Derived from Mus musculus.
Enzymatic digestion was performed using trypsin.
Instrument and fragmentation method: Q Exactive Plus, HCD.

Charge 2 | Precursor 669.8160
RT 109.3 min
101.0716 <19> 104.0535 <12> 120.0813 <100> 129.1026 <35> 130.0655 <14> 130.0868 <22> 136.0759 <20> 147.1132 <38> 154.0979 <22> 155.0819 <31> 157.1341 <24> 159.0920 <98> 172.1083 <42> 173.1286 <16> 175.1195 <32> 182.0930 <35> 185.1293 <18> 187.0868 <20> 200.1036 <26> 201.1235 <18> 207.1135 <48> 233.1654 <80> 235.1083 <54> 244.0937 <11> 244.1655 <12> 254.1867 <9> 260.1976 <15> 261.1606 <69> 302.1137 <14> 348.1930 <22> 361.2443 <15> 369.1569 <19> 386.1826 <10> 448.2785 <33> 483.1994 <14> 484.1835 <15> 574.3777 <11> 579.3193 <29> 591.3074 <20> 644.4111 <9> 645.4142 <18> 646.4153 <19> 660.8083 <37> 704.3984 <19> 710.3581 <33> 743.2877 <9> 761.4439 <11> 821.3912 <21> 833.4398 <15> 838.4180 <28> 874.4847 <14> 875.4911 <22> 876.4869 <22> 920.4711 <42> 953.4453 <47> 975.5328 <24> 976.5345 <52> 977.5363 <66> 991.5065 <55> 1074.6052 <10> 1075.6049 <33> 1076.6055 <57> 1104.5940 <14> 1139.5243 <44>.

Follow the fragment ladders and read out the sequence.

A neutral mass of 1337.617 Da follows from the precursor at m/z 669.8160 with charge 2+.

With water plus a proton (19.018) as the starting point, the y ladder from the C-terminus reads:
y1 147.1132: +128.0954 = K
y2 260.1976: +113.0844 = L/I
y3 361.2443: +101.0467 = T
y4 448.2785: +87.0342 = S
y5 579.3193: +131.0408 = M
y6 710.3581: +131.0388 = M
y7 838.4180: +128.0599 = Q
y8 953.4453: +115.0273 = D
y9 1139.5243: +186.0790 = W
Gap between the last y ion and the whole peptide (MH+): 199.10 = a gap, perhaps A + Q

From a start of one proton (1.007), the b ions read from the N-terminal end:
b2 200.1036: +199.0963 = a gap, perhaps A + Q
b3 386.1826: +186.0790 = W

Together the steps give (199.0963 Da)WDQMMSTLK, with each open stretch written as its mass. Any L could be I.

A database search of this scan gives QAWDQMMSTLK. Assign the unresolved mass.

QA weighs 199.096, for the gap of 199.0963.
Peptide mass: 1337.611 Da (calculated).

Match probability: 0.99
Peaks accounted for:
147.1132  y1+
260.1976  y2+
361.2443  y3+
448.2785  y4+
579.3193  y5+
710.3581  y6+
838.4180  y7+
953.4453  y8+
1139.5243  y9+
200.1036  b2+
386.1826  b3+
129.1026  y1-H2O+
130.0868  y1-NH3+
821.3912  y7-NH3+
182.0930  b2-H2O+
369.1569  b3-NH3+
483.1994  b4-H2O+
484.1835  b4-NH3+
743.2877  b6-NH3+
101.0716  a1+
172.1083  a2+
660.8083  parent-H2O++
104.0535  imm M
159.0920  imm W